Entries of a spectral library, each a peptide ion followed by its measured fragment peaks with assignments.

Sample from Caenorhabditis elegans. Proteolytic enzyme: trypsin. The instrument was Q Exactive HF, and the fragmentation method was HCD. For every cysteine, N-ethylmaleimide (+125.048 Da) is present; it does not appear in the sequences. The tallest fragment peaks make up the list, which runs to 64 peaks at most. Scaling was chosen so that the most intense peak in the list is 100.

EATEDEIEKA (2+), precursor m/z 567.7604
{84.045, 24} (imm. E-H2O)
{84.081, 86} (imm. K-NH3)
{86.097, 55} (imm. L/I)
{87.056, 11}
{101.071, 7}
{102.055, 36} (a1)
{110.072, 14}
{115.050, 7}
{116.071, 7}
{120.081, 12}
{129.102, 100}
{133.061, 7}
{136.076, 65}
{141.102, 7}
{147.113, 12}
{148.060, 17}
{155.081, 18}
{155.092, 7}
{156.077, 7}
{171.113, 7}
{173.092, 42} (a2)
{173.128, 24}
{175.119, 8}
{183.076, 15} (b2-H2O)
{183.149, 8}
{187.108, 9}
{189.087, 7}
{201.087, 25} (b2)
{201.123, 36} (y2-NH3)
{203.103, 12}
{205.082, 16}
{211.144, 6}
{213.087, 8}
{215.139, 7}
{217.082, 6}
{218.150, 34} (y2)
{221.092, 17}
{223.108, 7}
{226.119, 9}
{231.098, 28}
{240.134, 21}
{245.077, 12}
{258.145, 8}
{266.113, 7}
{271.140, 7}
{284.124, 13} (b3-H2O)
{296.124, 20}
{329.182, 12} (y3-H2O)
{346.124, 8} (int(TED))
{347.192, 14} (y3)
{348.165, 6}
{368.145, 36}
{395.156, 9}
{411.746, 10}
{460.276, 6} (y4)
{589.326, 6}
{608.331, 8}
{704.346, 22} (y6)
{768.402, 7}
{805.460, 6}
{815.376, 6} (y7-H2O)
{822.482, 21}
{833.387, 14} (y7)
{934.436, 13} (y8)
P(correct): 99%

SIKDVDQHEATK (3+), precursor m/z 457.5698
{97.198, 6}
{100.076, 5}
{101.072, 8} (imm. Q)
{102.055, 5} (imm. E)
{110.072, 47} (imm. H)
{115.051, 5}
{116.071, 10} (y2-NH3++)
{120.081, 8}
{126.055, 6}
{129.102, 86} (y1-H2O)
{130.086, 15} (y1-NH3)
{136.076, 8}
{141.102, 5}
{144.066, 10}
{147.113, 24} (y1)
{156.077, 20}
{160.043, 5}
{173.092, 9} (int(AT))
{173.129, 100} (a2)
{175.119, 10}
{176.038, 6}
{184.074, 9}
{187.108, 15}
{195.088, 8}
{201.069, 5}
{201.123, 10} (b2)
{225.098, 16}
{244.130, 5} (int(KD))
{248.161, 9} (y2)
{254.149, 9}
{278.051, 14}
{293.154, 8} (y5++)
{296.062, 16}
{319.197, 10} (y3)
{344.127, 9}
{348.177, 15} (y6-H2O++)
{348.671, 16} (y6-NH3++)
{357.182, 5} (y6++)
{382.107, 7}
{385.188, 8} (b7-NH3++)
{421.111, 8}
{424.119, 6}
{438.810, 9}
{439.121, 15}
{439.846, 6}
{441.916, 5}
{442.605, 15}
{442.936, 16}
{448.240, 11} (y4)
{449.250, 7}
{464.232, 6} (y8++)
{521.743, 17} (y9++)
{526.755, 7} (b9++)
{562.273, 7} (b10++)
{575.330, 5}
{576.784, 5} (y10-H2O++)
{577.282, 9} (y10-NH3++)
{585.302, 10} (y5)
{585.792, 45} (y10++)
{658.340, 7} (b6)
{689.367, 18}
{696.337, 5} (y6-NH3)
{828.387, 9} (y7)
{1042.484, 9} (y9)
P(correct): 99%

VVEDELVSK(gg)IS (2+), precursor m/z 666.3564
{101.071, 5}
{102.055, 9} (imm. E)
{110.072, 6}
{120.081, 8}
{129.102, 17}
{133.065, 25}
{133.086, 12}
{136.076, 56}
{141.102, 7}
{147.076, 6}
{171.149, 100} (a2)
{181.097, 16}
{187.108, 7}
{199.144, 54} (b2)
{201.123, 9} (y2-H2O)
{219.134, 15} (y2)
{229.118, 7}
{229.155, 7}
{243.134, 6}
{245.077, 9}
{271.140, 7}
{275.102, 5}
{286.176, 5}
{292.129, 13}
{295.140, 11}
{312.167, 5}
{328.187, 8} (b3)
{328.234, 5}
{330.177, 17}
{344.145, 7} (int(VED))
{356.229, 14}
{358.160, 10} (int(DEL))
{359.029, 5}
{374.120, 9} (int(EDE))
{415.266, 9}
{429.246, 8} (int(VSK(gg)))
{443.216, 7} (b4)
{443.261, 35} (y3-H2O)
{457.229, 9} (int(DELV))
{461.273, 10} (y3)
{469.193, 9}
{473.188, 7} (int(VEDE))
{487.204, 12} (int(EDEL))
{492.210, 6}
{542.330, 14} (int(LVSK(gg)))
{548.304, 19} (y4)
{568.261, 8}
{572.257, 11} (b5)
{586.271, 20}
{589.262, 5}
{595.279, 9}
{595.781, 11}
{597.193, 5}
{647.372, 5} (y5)
{655.413, 5}
{657.346, 5} (p-H2O++)
{684.393, 7}
{685.340, 20} (b6)
{784.404, 9} (b7)
{831.446, 7}
{882.362, 6}
{915.443, 5}
{918.480, 7}
{1028.526, 6}
P(correct): 99%

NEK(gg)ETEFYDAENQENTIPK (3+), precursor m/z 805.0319
{187.071, 3} (int(DA))
{199.071, 3}
{201.087, 4} (int(AE))
{203.103, 8} (int(ET-CO))
{216.098, 10} (a2)
{226.082, 7} (b2-H2O)
{226.155, 11} (y2-H2O)
{231.098, 4} (int(ET))
{243.109, 4} (int(NQ))
{244.093, 10} (b2)
{244.166, 100} (y2)
{279.098, 9} (int(YD))
{283.144, 4}
{316.114, 3} (int(DAE))
{327.130, 4} (int(ENT-H2O))
{345.141, 3} (int(ENT))
{350.135, 3} (int(YDA))
{354.178, 2} (int(EK(gg)-H2O))
{357.250, 7} (y3)
{372.152, 4} (int(ENQ))
{372.188, 4} (int(EK(gg)))
{426.165, 6} (int(FYD))
{433.209, 2}
{447.224, 4}
{455.225, 2}
{458.298, 3} (y4)
{473.201, 2} (int(QENT))
{486.231, 10} (b3)
{530.262, 5}
{558.254, 2}
{569.233, 3}
{572.340, 8} (y5)
{587.242, 2}
{598.248, 2} (b4-NH3)
{602.280, 4} (int(EK(gg)ET))
{615.275, 5} (b4)
{682.318, 3}
{701.383, 14} (y6)
{716.325, 4} (b5)
{731.332, 2}
{749.347, 5}
{787.369, 2}
{810.328, 3}
{812.418, 2} (y7-NH3)
{827.354, 5} (b6-H2O)
{828.345, 3} (b6-NH3)
{829.441, 8} (y7)
{845.365, 11} (b6)
{926.459, 4} (y8-NH3)
{943.485, 20} (y8)
{974.422, 4} (b7-H2O)
{992.432, 15} (b7)
{1027.436, 4}
{1055.503, 4} (y9-NH3)
{1072.528, 12} (y9)
{1080.467, 3}
{1143.567, 7} (y10)
{1155.493, 5} (b8)
{1241.568, 4} (y11-NH3)
{1258.593, 10} (y11)
{1270.522, 5} (b9)
{1341.560, 4} (b10)
{1421.653, 3} (y12)
{1470.608, 4} (b11)
P(correct): 99%

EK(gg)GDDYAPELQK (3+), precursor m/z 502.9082
{115.051, 4}
{120.081, 16}
{129.102, 17} (y1-H2O)
{130.050, 10}
{130.086, 4} (y1-NH3)
{133.061, 5}
{136.076, 57} (imm. Y)
{141.102, 5}
{143.118, 4}
{147.076, 24}
{147.113, 9} (y1)
{148.060, 11}
{159.077, 4}
{173.129, 5}
{199.108, 6} (int(PE-CO))
{201.087, 7}
{201.123, 8}
{212.103, 4}
{213.087, 3}
{215.139, 6} (int(EL-CO))
{227.103, 18} (int(PE))
{240.134, 6}
{242.150, 6} (int(LQ))
{243.134, 25} (int(EL))
{256.165, 4}
{257.159, 4} (y2-H2O)
{258.145, 10} (y2-NH3)
{260.160, 25}
{261.144, 6}
{263.087, 5}
{271.140, 5}
{275.171, 9} (y2)
{297.156, 4}
{299.062, 4}
{303.180, 4}
{307.679, 51} (y5++)
{315.165, 4}
{340.186, 11} (int(PEL))
{343.197, 9} (y6++)
{344.201, 9}
{354.177, 9} (b2-H2O)
{357.212, 4}
{372.189, 6} (b2)
{388.255, 16} (y3)
{397.669, 13}
{432.220, 6}
{468.245, 12} (int(PELQ))
{486.256, 5}
{517.298, 11} (y4)
{526.225, 7} (b4-H2O)
{561.264, 8}
{597.324, 3} (y5-NH3)
{614.351, 100} (y5)
{623.241, 7}
{641.253, 15} (b5-H2O)
{644.265, 4}
{645.247, 4}
{659.263, 14} (b5)
{685.388, 9} (y6)
{708.335, 4}
{786.305, 6}
{804.315, 12} (b6-H2O)
{822.326, 27} (b6)
{893.363, 3} (b7)
P(correct): 99%